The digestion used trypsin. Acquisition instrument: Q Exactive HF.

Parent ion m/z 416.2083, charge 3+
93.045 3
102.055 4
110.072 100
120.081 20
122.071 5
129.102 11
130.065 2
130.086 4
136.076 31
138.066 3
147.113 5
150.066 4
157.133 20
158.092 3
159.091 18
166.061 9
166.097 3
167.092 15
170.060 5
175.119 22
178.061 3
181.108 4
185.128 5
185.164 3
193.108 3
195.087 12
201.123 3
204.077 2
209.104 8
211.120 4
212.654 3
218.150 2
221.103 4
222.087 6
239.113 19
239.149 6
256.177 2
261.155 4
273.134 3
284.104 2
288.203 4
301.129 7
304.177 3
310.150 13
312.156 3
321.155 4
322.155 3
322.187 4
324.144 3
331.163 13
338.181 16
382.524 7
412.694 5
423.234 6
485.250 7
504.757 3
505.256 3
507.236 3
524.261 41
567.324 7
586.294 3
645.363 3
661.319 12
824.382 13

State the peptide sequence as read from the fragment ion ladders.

With m/z 416.2083 and charge 3+, the precursor has a neutral mass of 1245.603 Da.

y ladder (C-terminus first), start = water + proton (19.018):
y1 175.119: +156.101 = R
y2 338.181: +163.062 = Y
y3 524.261: +186.080 = W
y4 661.319: +137.058 = H
y5 824.382: +163.063 = Y
From the last y ion up to MH+: 422.23 = an unread stretch

b ions read from the N-terminal end; the starting point is a proton (1.007):
b2 239.113: +238.106 = a gap that fits H + T (order open)
b3 310.150: +71.037 = A
b4 423.234: +113.084 = L/I
b5 586.294: +163.060 = Y

Partial sequence: <238.106>ALYHWYR. Any L could be I.

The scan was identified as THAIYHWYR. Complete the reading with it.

- TH: calculated 238.107, observed 238.106
The whole peptide comes to 1245.604 Da, against 1245.603 measured.

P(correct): 0.99
Fragment ions: 175.119 = y1+, 338.181 = y2+, 524.261 = y3+, 661.319 = y4+, 331.163 = y4++, 824.382 = y5+, 412.694 = y5++, 504.757 = y7++, 382.524 = y8+++, 239.113 = b2+, 310.150 = b3+, 423.234 = b4+, 586.294 = b5+, 158.092 = y1-NH3+, 321.155 = y2-NH3+, 507.236 = y3-NH3+, 221.103 = b2-H2O+, 211.120 = a2+, 157.133 = int. AI-CO, 181.108 = int. HA-CO, 185.128 = int. AI, 209.104 = int. HA, 273.134 = int. YH-CO, 301.129 = int. YH, 322.187 = int. HAI, 324.144 = int. HW, 485.250 = int. HAIY, 110.072 = imm H, 136.076 = imm Y, 159.091 = imm W, 505.256 = y7++ iso1